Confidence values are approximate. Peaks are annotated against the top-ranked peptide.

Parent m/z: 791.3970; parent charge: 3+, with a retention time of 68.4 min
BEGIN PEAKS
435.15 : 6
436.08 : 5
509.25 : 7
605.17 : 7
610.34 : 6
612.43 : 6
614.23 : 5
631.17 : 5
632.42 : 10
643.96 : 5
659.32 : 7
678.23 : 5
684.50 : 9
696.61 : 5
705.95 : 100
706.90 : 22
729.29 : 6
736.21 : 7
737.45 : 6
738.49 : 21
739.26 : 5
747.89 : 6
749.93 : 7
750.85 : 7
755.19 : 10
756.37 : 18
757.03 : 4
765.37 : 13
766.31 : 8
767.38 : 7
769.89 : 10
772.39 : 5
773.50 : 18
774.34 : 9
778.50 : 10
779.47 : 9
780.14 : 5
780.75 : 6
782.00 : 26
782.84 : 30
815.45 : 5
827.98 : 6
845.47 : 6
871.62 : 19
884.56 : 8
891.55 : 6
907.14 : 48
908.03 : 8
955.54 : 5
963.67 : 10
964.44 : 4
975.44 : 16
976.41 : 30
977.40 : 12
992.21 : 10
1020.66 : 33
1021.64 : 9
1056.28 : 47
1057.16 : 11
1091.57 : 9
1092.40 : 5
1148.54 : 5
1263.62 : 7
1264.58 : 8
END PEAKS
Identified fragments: 612.43: y11++, 631.17: b7, 643.96: b13++, 684.50: y6, 747.89: y14++, 827.98: y15++, 871.62: y16++, 884.56: y8, 907.14: y17++, 955.54: y9, 963.67: y18++, 992.21: y19++, 1020.66: y20++, 1056.28: y21++
Peptide: C[Carbamidomethyl]TAGGIASC[Carbamidomethyl]GLTHMAVTPLDLVK
P(correct): 99%
Molecular formula: C100H170N28O32S3; Calculated mass: 2371.1698 Da; Precursor error: -0.3 ppm; Intensity explained: 27%; Backbone bonds with an ion: 13 of 22; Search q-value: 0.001; Neutral mass: 2371.169 Da

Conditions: Enzyme: trypsin. The fragments were produced by CID. Fragment m/z values are accurate only to about 0.5.